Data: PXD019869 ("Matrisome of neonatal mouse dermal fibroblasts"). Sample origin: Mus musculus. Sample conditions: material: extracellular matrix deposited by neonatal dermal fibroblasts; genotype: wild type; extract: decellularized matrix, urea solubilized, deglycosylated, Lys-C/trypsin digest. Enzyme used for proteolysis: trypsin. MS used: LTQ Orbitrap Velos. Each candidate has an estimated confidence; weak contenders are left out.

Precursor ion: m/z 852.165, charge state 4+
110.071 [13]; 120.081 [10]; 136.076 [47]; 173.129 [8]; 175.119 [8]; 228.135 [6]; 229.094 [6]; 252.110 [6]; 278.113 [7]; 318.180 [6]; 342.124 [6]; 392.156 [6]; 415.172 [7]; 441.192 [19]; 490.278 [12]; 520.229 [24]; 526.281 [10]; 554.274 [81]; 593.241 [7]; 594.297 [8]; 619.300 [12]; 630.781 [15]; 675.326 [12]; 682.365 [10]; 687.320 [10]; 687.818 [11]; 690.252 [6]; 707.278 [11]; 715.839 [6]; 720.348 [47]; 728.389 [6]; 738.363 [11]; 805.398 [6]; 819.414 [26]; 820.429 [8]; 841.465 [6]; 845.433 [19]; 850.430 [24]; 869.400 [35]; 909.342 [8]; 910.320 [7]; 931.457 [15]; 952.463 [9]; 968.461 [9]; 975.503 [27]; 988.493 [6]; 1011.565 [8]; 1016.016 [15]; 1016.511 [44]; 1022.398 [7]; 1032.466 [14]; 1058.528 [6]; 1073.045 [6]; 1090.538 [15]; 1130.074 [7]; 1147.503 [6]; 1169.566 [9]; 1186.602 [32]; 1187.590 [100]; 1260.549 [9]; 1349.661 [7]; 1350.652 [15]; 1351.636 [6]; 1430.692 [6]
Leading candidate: HGM[+15.9949]VIPSMYNNLGLFINHYPN[+0.9840]GVVTVNC[+57.0215]AR selected as M+1 (90%)
Modifications: oxidation on M3, deamidation on N21 and carbamidomethylation on C28; Calculated mass: 3403.6264 Da; Explained intensity: 75%; Protein: Periostin (Postn, Q62009); Species: Mus musculus; Order not fixed by the main ion series: H1-M3, P6-S7, F15-H18, G22-V23, N27-A29
Assigned peaks: [(110.071, "H immonium"), (120.081, "F immonium"), (136.076, "Y immonium"), (175.119, "y1"), (228.135, "internal NL"), (229.094, "internal NN"), (252.110, "internal NH"), (278.113, "internal YN"), (318.180, "internal GLF"), (342.124, "b3"), (392.156, "internal YNN"), (415.172, "internal NHY"), (441.192, "b4"), (490.278, "b5-CH4SO"), (520.229, "y4"), (526.281, "a5"), (554.274, "b5"), (593.241, "internal PSMYN"), (594.297, "y11²⁺"), (619.300, "y5"), (630.781, "b11²⁺"), (687.320, "b12²⁺"), (687.818, "b12²⁺ isotope"), (715.839, "b13²⁺"), (720.348, "y6"), (738.363, "b7"), (819.414, "y7"), (869.400, "b8"), (931.457, "y16²⁺"), (975.503, "y9"), (1016.511, "y18²⁺"), (1032.466, "b9"), (1073.045, "y19²⁺"), (1090.538, "y10"), (1130.074, "y20²⁺"), (1169.566, "y11-H2O"), (1187.590, "y11"), (1260.549, "b11"), (1350.652, "y12")]